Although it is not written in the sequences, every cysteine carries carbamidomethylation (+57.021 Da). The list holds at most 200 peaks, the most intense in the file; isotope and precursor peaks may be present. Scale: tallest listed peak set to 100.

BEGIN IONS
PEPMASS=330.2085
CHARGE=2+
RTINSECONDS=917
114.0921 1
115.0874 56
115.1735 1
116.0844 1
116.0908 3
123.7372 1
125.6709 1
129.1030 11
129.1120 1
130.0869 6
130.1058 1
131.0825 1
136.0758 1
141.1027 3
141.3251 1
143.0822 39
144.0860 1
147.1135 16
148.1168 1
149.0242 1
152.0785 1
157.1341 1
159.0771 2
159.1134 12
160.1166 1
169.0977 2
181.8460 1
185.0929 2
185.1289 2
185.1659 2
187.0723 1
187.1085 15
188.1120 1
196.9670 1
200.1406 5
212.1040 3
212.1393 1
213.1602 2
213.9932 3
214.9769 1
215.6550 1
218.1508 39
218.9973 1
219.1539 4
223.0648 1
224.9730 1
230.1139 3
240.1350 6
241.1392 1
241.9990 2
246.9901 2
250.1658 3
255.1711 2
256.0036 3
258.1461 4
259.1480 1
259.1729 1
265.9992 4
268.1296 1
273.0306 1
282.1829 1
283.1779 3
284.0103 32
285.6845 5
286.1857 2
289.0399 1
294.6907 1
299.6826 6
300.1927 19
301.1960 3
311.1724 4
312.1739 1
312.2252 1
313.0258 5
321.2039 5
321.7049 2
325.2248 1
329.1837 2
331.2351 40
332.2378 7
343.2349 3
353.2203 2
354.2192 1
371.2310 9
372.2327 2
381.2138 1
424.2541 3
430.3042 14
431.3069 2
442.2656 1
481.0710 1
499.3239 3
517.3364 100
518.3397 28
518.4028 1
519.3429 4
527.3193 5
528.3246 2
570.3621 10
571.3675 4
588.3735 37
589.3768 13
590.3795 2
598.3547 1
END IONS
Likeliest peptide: AASVIAK
Chance of being right: 0.99
Protein's organism: Homo sapiens | Measured neutral mass: 658.402 Da | Stretches of unproven order: V4-I5
Fragment ions: 115.0874 a2; 116.0908 a2 13C; 129.1030 y1-H2O; 130.0869 y1-NH3; 130.1058 y1-H2O 13C; 131.0825 internal-AS-CO; 143.0822 b2; 144.0860 b2 13C; 147.1135 y1; 148.1168 y1 13C; 157.1341 internal-IA-CO; 159.0771 internal-AS; 159.1134 internal-SV-CO; 160.1166 internal-SV-CO 13C; 169.0977 internal-SV-H2O; 185.1289 internal-IA; 185.1659 internal-VI-CO; 187.1085 internal-SV; 188.1120 internal-SV 13C; 200.1406 y2-H2O; 212.1040 b3-H2O; 213.1602 internal-VI; 215.6550 y4^2+; 218.1508 y2; 219.1539 y2 13C; 230.1139 b3; 240.1350 internal-ASV-H2O; 241.1392 internal-ASV-H2O 13C; 250.1658 y5-H2O^2+; 258.1461 internal-ASV; 259.1480 internal-ASV 13C; 259.1729 y5^2+; 282.1829 internal-SVI-H2O; 285.6845 y6-H2O^2+; 286.1857 y6-H2O^2+ 13C; 294.6907 y6^2+; 300.1927 internal-SVI; 301.1960 internal-SVI 13C; 311.1724 b4-H2O; 312.1739 b4-H2O 13C; 321.2039 precursor-H2O^2+; 321.7049 precursor-H2O^2+ 13C; 371.2310 internal-ASVI; 372.2327 internal-ASVI 13C; 424.2541 b5-H2O; 430.3042 y4; 431.3069 y4 13C; 442.2656 b5; 499.3239 y5-H2O; 517.3364 y5; 518.3397 y5 13C; 519.3429 y5 13C2; 570.3621 y6-H2O; 571.3675 y6-H2O 13C; 588.3735 y6; 589.3768 y6 13C; 590.3795 y6 13C2

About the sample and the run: The sample was sourced from Homo sapiens. Digestion enzyme: trypsin. Tandem mass spectra were obtained by HCD.